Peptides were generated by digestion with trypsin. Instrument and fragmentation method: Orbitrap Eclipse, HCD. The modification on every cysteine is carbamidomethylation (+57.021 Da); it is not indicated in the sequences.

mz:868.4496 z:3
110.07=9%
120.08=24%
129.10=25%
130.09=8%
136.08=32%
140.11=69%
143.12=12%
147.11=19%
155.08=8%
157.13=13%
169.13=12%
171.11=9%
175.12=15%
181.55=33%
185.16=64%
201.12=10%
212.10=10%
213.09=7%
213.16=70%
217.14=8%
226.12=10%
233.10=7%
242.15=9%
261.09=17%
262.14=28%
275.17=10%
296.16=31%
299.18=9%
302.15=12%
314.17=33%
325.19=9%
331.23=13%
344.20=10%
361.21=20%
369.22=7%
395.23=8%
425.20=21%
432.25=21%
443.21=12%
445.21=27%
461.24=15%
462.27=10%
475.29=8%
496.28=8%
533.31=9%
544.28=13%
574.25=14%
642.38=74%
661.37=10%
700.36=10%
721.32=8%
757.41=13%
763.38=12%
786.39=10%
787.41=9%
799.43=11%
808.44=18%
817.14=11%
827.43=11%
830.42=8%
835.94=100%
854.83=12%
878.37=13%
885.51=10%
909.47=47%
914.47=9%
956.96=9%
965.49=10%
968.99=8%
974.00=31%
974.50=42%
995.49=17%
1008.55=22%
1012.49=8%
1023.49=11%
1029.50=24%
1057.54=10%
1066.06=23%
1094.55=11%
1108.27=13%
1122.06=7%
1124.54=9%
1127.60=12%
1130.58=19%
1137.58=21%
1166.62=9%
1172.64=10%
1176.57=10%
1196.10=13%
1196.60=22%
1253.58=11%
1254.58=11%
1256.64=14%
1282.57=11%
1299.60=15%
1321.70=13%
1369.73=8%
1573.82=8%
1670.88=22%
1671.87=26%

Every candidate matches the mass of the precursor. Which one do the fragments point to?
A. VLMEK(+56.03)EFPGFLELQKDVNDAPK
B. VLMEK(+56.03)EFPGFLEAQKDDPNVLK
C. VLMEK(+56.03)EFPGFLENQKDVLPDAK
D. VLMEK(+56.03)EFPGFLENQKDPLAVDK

Answer: D

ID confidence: strong, 90%
Labelled peaks:
F immonium	120.08
y(1)-H2O	129.10
y(1)-NH3	130.09
int AV-CO	143.12
y(1)	147.11
int PG	155.08
int AV	171.11
a(2)	185.16
int DP	213.09
b(2)	213.16
int ME-CO	233.10
int ME	261.09
y(2)	262.14
int EK(+56.03)-H2O	296.16
int FPG	302.15
int EK(+56.03)	314.17
b(3)	344.20
y(3)	361.21
int EK(+56.03)E-H2O	425.20
y(4)	432.25
int EK(+56.03)E	443.21
int MEK(+56.03)	445.21
int K(+56.03)EF	461.24
int PLAVD	496.28
b(9)++	544.28
int MEK(+56.03)E	574.25
y(6)	642.38
y(7)	757.41
y(14)++	787.41
y(15)-NH3++	827.43
y(15)++	835.94
y(8)	885.51
y(16)++	909.47
y(17)++	974.00
y(17)++ isotope	974.50
y(18)-NH3++	1057.54
y(18)++	1066.06
b(19)++	1122.06
y(10)	1127.60
y(19)++	1130.58
y(20)++	1196.10
y(20)++ isotope	1196.60
y(11)	1256.64
y(12)	1369.73
y(14)	1573.82
y(15)	1670.88
y(15) isotope	1671.87